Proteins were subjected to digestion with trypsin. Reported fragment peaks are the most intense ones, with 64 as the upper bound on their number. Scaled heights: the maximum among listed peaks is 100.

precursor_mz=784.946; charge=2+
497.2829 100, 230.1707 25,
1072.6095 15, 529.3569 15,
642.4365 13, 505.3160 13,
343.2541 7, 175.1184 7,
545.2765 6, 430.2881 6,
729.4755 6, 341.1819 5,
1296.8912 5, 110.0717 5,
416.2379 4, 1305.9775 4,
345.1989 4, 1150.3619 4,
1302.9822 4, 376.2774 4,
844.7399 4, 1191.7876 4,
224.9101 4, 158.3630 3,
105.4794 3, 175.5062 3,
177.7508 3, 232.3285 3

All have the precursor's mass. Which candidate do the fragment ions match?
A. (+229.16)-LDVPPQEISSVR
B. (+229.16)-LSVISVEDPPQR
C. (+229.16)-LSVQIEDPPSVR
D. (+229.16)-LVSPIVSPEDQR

Candidate B, (+229.16)-LSVISVEDPPQR. Matched b and y ions per candidate: 2 for A, 8 for B, 4 for C and 3 for D.

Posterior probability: 0.99
Labelled peaks:
175.1184,y1
230.1707,tag ion
343.2541,b1
430.2881,b2
497.2829,y4
529.3569,b3
642.4365,b4
729.4755,b5
1072.6095,b8